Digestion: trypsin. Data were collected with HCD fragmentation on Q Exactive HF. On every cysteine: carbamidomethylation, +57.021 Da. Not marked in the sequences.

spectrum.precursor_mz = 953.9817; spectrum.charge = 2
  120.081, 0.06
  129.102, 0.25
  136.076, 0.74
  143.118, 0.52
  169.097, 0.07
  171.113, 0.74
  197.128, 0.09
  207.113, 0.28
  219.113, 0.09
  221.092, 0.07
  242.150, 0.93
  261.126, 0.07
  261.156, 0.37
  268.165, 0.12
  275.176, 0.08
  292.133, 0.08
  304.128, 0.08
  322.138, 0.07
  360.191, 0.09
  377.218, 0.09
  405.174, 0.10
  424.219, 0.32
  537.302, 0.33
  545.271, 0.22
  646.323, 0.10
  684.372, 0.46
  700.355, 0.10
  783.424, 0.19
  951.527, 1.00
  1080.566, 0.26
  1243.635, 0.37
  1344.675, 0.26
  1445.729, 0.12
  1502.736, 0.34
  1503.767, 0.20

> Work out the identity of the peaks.
* 261.156 = y2
* 424.219 = y3
* 537.302 = y4
* 684.372 = y5
* 951.527 = y8
* 1080.566 = y9
* 1243.635 = y10
* 1344.675 = y11
* 1445.729 = y12
* 1502.736 = y13
* 171.113 = b2
* 242.150 = b3
* 129.102 = y1-H2O
* 545.271 = b6-H2O
* 646.323 = b7-H2O
* 143.118 = a2
* 169.097 = int PA
* 221.092 = int YG
* 268.165 = int PAV
* 304.128 = int YGT-H2O
* 322.138 = int YGT
* 120.081 = imm. F
* 136.076 = imm. Y

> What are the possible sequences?
* GLAYGTTYEPAVFLYNK	99%

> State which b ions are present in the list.
b2 and b3.

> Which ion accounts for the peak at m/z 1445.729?
The peak at m/z 1445.729 is the ion y12, which here means the last 12 residues (TTYEPAVFLYNK), charge 1+.

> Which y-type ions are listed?
y2, y3, y4, y5, y8, y9, y10, y11, y12 and y13.

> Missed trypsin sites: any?
None present.